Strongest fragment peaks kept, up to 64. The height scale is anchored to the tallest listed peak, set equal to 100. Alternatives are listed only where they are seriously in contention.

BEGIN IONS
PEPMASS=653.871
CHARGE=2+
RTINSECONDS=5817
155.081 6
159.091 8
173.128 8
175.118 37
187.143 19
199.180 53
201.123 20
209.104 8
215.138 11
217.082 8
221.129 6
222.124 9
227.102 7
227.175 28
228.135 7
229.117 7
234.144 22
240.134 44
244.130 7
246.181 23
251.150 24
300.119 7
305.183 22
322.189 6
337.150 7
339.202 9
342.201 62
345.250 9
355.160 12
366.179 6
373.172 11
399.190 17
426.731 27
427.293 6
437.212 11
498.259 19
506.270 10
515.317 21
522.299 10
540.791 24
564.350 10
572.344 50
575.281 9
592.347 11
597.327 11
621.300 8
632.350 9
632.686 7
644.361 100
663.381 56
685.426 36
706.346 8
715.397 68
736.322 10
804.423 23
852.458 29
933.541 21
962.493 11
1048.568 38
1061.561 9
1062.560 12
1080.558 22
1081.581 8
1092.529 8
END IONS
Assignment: LIDLHAPSDVVK (99%)
Mods: none
Calculated monoisotopic mass: 1305.7293 Da
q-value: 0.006
Annotation:
a2 199.180
int(ID-CO) 201.123
int(HA) 209.104
b2 227.175
int(ID) 229.117
y2 246.181
int(LH) 251.150
int(PSD) 300.119
int(LHA) 322.189
b3 342.201
y3 345.250
int(DLH) 366.179
int(PSDV) 399.190
y8^2 426.731
int(DLHA) 437.212
y10^2 540.791
a5 564.350
b5 592.347
y11^2 597.327
y6 644.361
b6 663.381
y7 715.397
y8 852.458
b9 962.493
b10 1061.561
y10-H2O 1062.560
y10 1080.558

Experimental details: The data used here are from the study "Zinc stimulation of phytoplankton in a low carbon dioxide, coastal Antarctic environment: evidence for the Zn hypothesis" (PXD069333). Shipboard incubation experiments with natural coastal Antarctic phytoplankton communities tested whether zinc, iron and vitamin B12 limit growth. Seawater was amended with iron, zinc, B12, combinations, or the iron chelator desferrioxamine B, and the biomass was analysed by metaproteomics to detect zinc and iron stress proteins. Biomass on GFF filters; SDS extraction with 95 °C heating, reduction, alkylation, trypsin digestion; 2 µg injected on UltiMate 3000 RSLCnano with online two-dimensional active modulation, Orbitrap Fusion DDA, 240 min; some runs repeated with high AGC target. The sample: organism: marine phytoplankton community (marine metagenome); material: seawater particulate biomass on GFF filter; setting: coastal Antarctic surface ocean, shipboard incubation; treatment: unamended control. Digestion of the proteins employed trypsin. Tandem mass spectra were obtained on Orbitrap Fusion.